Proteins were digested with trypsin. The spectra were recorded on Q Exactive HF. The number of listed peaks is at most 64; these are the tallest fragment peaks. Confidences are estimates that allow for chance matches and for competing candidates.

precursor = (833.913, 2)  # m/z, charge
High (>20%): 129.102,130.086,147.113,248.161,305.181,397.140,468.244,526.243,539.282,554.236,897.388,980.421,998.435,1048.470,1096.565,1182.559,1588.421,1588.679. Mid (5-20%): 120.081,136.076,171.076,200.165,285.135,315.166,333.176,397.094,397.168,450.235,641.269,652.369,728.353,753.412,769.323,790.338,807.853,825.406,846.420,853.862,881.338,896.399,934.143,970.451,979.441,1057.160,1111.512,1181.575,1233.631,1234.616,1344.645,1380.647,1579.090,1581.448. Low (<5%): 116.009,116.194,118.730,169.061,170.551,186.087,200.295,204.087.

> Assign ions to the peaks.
[(1096.565, "y(10)"), (468.244, "y(4)"), (305.181, "y(3)"), (539.282, "y(5)"), (1182.559, "b(11)-17"), (147.113, "y(1)"), (554.236, "b(5)-17"), (129.102, "y(1)-18"), (897.388, "b(8)-17"), (998.435, "b(9)-17"), (248.161, "y(2)"), (130.086, "y(1)-17"), (120.081, "imm F"), (136.076, "imm Y"), (1233.631, "y(11)"), (1111.512, "b(10)-17"), (1181.575, "b(11)-18"), (825.406, "precursor-17(2+)"), (896.399, "b(8)-18"), (769.323, "b(7)-17"), (1344.645, "b(12)-18"), (641.269, "b(6)-17"), (652.369, "y(6)"), (753.412, "y(7)"), (285.135, "int FH"), (450.235, "y(4)-18"), (186.087, "b(2)"), (169.061, "b(2)-17")]

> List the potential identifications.
1) QGTFHSQQTLAYGTK - 99%

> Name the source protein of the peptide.
Succinate--CoA ligase [ADP/GDP-forming] subunit alpha, mitochondrial (G4VI16), residues 68 to 82.

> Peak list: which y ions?
y1, y2, y3, y4, y5, y6, y7, y10 and y11.